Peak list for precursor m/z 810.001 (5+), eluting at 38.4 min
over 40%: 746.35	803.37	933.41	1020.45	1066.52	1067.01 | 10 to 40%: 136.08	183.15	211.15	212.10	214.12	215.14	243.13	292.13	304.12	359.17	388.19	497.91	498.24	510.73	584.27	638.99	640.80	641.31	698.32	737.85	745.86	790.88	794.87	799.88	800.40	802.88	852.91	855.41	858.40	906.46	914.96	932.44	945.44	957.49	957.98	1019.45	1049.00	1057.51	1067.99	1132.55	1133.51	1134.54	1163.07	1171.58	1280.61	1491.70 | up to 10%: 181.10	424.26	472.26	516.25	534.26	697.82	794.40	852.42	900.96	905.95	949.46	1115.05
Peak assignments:
- 584.27: y4
- 933.41: y7
- 1020.45: y8
- 510.73: y8++
- 1133.51: y9
- 1280.61: y10
- 640.80: y10++
- 697.82: y11++
- 1491.70: y12
- 746.35: y12++
- 497.91: y12+++
- 803.37: y13++
- 852.91: y14++
- 957.98: y16++
- 638.99: y16+++
- 243.13: b2
- 534.26: b4
- 858.40: b14++
- 914.96: b15++
- 1066.52: b18++
- 1115.05: b19++
- 1171.58: b20++
- 852.42: b22+++
- 737.85: y12-NH3++
- 794.87: y13-NH3++
- 388.19: b3-H2O
- 516.25: b4-H2O
- 905.95: b15-H2O++
- 906.46: b15-NH3++
- 949.46: b16-H2O++
- 1057.51: b18-H2O++
- 1163.07: b20-NH3++
- 215.14: a2
- 183.15: int. PI-CO
- 211.15: int. PI
- 212.10: int. NP
- 214.12: int. NV
- 292.13: int. YQ
- 304.12: int. STD
- 359.17: int. PNF
- 424.26: int. PIVN
- 472.26: int. PNFI
- 136.08: Y immonium
- 498.24: y12+++ M+1
- 641.31: y10++ M+1
- 698.32: y11++ M+1
Hits:
#1 EIYQPWHTFKDNVGISTDPIVNPNFISPHN[Deamidated]FMMR (prob. 0.60)
Observed mass: 4044.969 Da

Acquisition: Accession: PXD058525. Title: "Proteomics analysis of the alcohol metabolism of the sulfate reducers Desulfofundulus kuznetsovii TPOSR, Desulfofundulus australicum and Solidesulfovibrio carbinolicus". The sample: material: cells; genotype: wild type; treatment: electron donor: ethanol; dose: 20 mM; medium: sulfate basal medium with cobalt and vitamin B12; time: mid-exponential phase. Protease used: trypsin. Note that the data were acquired on Orbitrap Exploris 480 with HCD fragmentation.